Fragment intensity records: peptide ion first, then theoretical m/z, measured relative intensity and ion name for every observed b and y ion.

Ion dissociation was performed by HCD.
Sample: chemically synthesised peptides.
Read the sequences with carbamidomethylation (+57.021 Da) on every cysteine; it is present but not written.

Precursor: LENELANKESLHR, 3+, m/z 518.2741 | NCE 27
655.84, 100 (y_11(2+))
720.37, 42 (y_12(2+))
243.13, 21 (b_2)
534.30, 13 (y_9(2+))
598.82, 9 (y_10(2+))
477.76, 7 (y_8(2+))
512.29, 7 (y_4)
641.34, 5 (y_5)
357.18, 4 (b_3)
175.12, 3 (y_1)
312.18, 3 (y_2)
442.24, 3 (y_7(2+))
385.22, 2 (y_6(2+))
486.22, 2 (b_4)
769.43, 2 (y_6)
883.47, 2 (y_7)
954.51, 2 (y_8)
425.26, 1 (y_3)

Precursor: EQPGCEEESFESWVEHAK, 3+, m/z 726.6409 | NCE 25
960.91, 100 (y_16(2+))
258.11, 12 (b_2)
912.38, 6 (y_15(2+))
856.43, 4 (y_7)
484.25, 3 (y_4)
803.85, 3 (y_13(2+))
883.87, 3 (y_14(2+))
985.47, 3 (y_8)
583.32, 2 (y_5)
739.33, 2 (y_12(2+))
769.40, 2 (y_6)
355.21, 1 (y_3)
428.72, 1 (y_7(2+))

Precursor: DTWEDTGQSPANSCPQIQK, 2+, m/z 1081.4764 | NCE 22
1142.56, 100 (y_10)
1229.59, 66 (y_11)
613.37, 64 (y_5)
1020.39, 63 (b_9)
933.36, 31 (b_8)
275.17, 25 (y_2)
748.28, 25 (b_6)
1414.67, 25 (y_13)
973.44, 21 (y_17(2+))
860.43, 19 (y_7)
773.40, 18 (y_6)
1549.59, 18 (b_14)
974.47, 16 (y_8)
880.40, 14 (y_16(2+))
388.26, 13 (y_3)
532.20, 13 (b_4)
1630.75, 13 (y_15)
647.23, 12 (b_5)
1515.72, 12 (y_14)
1887.78, 10 (b_17)
805.30, 9 (b_7)
1357.65, 9 (y_12)
758.36, 8 (y_14(2+))
1188.48, 8 (b_11)
1389.56, 8 (b_13)
1302.52, 7 (b_12)
815.88, 6 (y_15(2+))
147.11, 5 (y_1)
403.16, 5 (b_3)
1774.70, 4 (b_16)
1045.51, 3 (y_9)
516.31, 2 (y_4)
1759.79, 2 (y_16)

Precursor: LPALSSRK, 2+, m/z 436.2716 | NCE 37
661.40, 100 (y_6)
590.36, 69 (y_5)
379.73, 40 (y_7(2+))
477.28, 40 (y_4)
758.45, 28 (y_7)
211.14, 12 (b_2)
282.18, 12 (b_3)
331.20, 5 (y_6(2+))
390.25, 5 (y_3)
295.68, 2 (y_5(2+))
147.11, 1 (y_1)

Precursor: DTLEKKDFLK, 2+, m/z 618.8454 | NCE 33
147.11, 100 (y_1)
907.52, 47 (y_7)
260.20, 35 (y_2)
650.39, 35 (y_5)
778.48, 35 (y_6)
561.33, 32 (y_9(2+))
522.29, 30 (y_4)
217.08, 29 (b_2)
407.27, 24 (y_3)
510.81, 21 (y_8(2+))
830.43, 21 (b_7)
1020.61, 21 (y_8)
1090.58, 20 (b_9)
977.49, 13 (b_8)

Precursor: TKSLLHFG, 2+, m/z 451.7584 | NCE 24
673.37, 100 (y_6)
230.15, 31 (b_2)
680.41, 18 (b_6)
223.11, 15 (y_2)
360.17, 14 (y_3)
340.71, 12 (b_6(2+))
401.23, 12 (y_7(2+))
414.24, 12 (b_7(2+))
473.25, 8 (y_4)
586.33, 7 (y_5)
317.18, 4 (b_3)
543.35, 4 (b_5)
430.27, 3 (b_4)
801.46, 3 (y_7)

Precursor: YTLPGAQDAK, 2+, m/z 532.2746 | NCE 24
686.35, 100 (y_7)
400.22, 24 (y_8(2+))
265.12, 21 (b_2)
343.68, 21 (y_7(2+))
799.43, 17 (y_8)
532.28, 12 (b_5)
589.29, 5 (y_6)
218.15, 4 (y_2)
900.48, 4 (y_9)
378.20, 2 (b_3)

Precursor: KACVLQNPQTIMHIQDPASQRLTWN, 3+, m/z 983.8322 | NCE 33
1072.55, 100 (y_9)
1068.54, 22 (y_18(2+))
814.42, 19 (b_7)
700.38, 18 (b_6)
975.50, 17 (y_8)
1315.64, 17 (y_11)
570.80, 15 (b_10(2+))
1187.58, 15 (y_10)
459.24, 14 (b_4)
783.39, 14 (y_13(2+))
761.39, 13 (b_13(2+))
939.47, 13 (b_16(2+))
1428.72, 13 (y_12)
360.17, 12 (b_3)
572.32, 12 (b_5)
904.46, 12 (y_7)
1125.56, 10 (y_19(2+))
200.14, 8 (b_2)
881.96, 8 (b_15(2+))
1246.13, 8 (y_21(2+))
1384.71, 8 (b_12)
133.06, 6 (y_1)
817.43, 6 (y_6)
1140.58, 6 (b_10)

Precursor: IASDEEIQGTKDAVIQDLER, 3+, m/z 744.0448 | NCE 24
1023.50, 100 (y_18(2+))
1059.02, 40 (y_19(2+))
185.13, 25 (b_2)
773.42, 14 (y_6)
979.99, 13 (y_17(2+))
660.33, 10 (y_5)
922.47, 10 (y_16(2+))
793.43, 7 (y_14(2+))
672.86, 6 (y_12(2+))
736.89, 6 (y_13(2+))
857.95, 6 (y_15(2+))
532.27, 4 (y_4)
679.83, 4 (b_13(2+))
729.36, 4 (b_14(2+))
872.48, 4 (y_7)
272.16, 3 (b_3)
387.21, 3 (y_6(2+))
417.25, 3 (y_3)
644.31, 3 (b_12(2+))
943.52, 3 (y_8)
175.12, 2 (y_1)
593.82, 2 (y_10(2+))
645.27, 2 (b_6)
758.36, 2 (b_7)
1058.55, 2 (y_9)
1457.71, 2 (b_14)
330.67, 1 (y_5(2+))
886.42, 1 (b_8)
1344.71, 1 (y_12)
1358.64, 1 (b_13)

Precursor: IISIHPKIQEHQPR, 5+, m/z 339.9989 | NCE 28
566.81, 100 (y_9(2+))
423.90, 92 (y_10(3+))
490.60, 64 (y_12(3+))
272.17, 36 (y_2)
378.21, 27 (y_9(3+))
400.23, 18 (y_3)
518.29, 17 (y_8(2+))
635.34, 15 (y_10(2+))
175.12, 12 (y_1)
454.24, 12 (y_7(2+))
537.29, 12 (y_4)
269.15, 8 (y_4(2+))
794.39, 8 (y_6)
907.47, 8 (y_7)
666.33, 6 (y_5)
461.59, 5 (y_11(3+))
136.59, 3 (y_2(2+))
227.18, 3 (b_2)
397.70, 3 (y_6(2+))
333.67, 2 (y_5(2+))
1035.57, 2 (y_8)

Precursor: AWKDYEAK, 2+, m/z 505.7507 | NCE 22
753.38, 100 (y_6)
218.15, 53 (y_2)
258.12, 51 (b_2)
793.35, 41 (b_6)
625.28, 38 (y_5)
470.23, 36 (y_7(2+))
377.19, 21 (y_6(2+))
510.26, 16 (y_4)
501.25, 15 (b_4)
864.39, 12 (b_7)
147.11, 10 (y_1)
386.22, 3 (b_3)
664.31, 2 (b_5)
939.46, 2 (y_7)
347.19, 1 (y_3)